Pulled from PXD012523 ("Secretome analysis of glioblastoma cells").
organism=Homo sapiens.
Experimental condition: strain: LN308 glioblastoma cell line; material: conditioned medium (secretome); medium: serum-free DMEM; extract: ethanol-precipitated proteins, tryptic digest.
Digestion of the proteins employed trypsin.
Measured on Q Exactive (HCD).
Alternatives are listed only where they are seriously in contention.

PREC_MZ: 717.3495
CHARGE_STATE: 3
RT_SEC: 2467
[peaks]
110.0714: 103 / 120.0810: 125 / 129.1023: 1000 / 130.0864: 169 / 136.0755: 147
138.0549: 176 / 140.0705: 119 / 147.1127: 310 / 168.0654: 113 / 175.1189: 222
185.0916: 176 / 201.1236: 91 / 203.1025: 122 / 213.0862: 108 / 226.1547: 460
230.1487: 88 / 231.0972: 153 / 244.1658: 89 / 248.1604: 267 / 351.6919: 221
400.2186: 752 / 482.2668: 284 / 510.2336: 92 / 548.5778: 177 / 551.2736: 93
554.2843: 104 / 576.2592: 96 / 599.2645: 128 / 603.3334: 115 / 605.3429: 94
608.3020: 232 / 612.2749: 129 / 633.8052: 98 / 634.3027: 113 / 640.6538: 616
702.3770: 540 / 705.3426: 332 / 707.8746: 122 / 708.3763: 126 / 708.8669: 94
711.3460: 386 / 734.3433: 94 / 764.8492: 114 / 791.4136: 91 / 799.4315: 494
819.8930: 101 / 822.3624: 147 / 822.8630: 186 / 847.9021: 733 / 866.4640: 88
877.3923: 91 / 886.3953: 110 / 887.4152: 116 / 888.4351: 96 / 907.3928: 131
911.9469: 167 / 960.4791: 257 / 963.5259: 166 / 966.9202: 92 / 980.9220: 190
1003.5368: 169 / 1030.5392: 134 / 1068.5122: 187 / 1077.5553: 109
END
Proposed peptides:
- ETPKGGIAC[Carbamidomethyl]EC[Carbamidomethyl]RPGFELTK (highly likely)
Modifications: carbamidomethylation on C9 and carbamidomethylation on C11 | Chemical formula: C91H148N26O30S2 | Calculated monoisotopic mass: 2149.0296 Da | Error: -1.4 ppm | Matched intensity: 41% | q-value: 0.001 | From protein: Signal peptide, CUB and EGF-like domain-containing protein 3 (SCUBE3, Q8IX30) | Location: 174-192 | Protein's organism: Homo sapiens | Residues whose order the peaks leave open: E1-T2, G5-I7, A8-E10, C11-L17
Ion assignments:
- immonium F, 120.0810
- y1-H2O, 129.1023
- y1-NH3, 130.0864
- y1, 147.1127
- a2, 203.1025
- b2-H2O, 213.0862
- y2-H2O, 230.1487
- b2, 231.0972
- y2, 248.1604
- y9 2+, 554.2843
- y16 3+, 608.3020
- y17 3+, 640.6538
- parent-H2O 3+, 711.3460
- y12 2+, 734.3433
- b15-NH3 2+, 822.3624
- b15-NH3 2+ M+1, 822.8630
- y15 2+, 847.9021
- b16-H2O 2+, 886.3953
- y16 2+, 911.9469
- y17 2+, 960.4791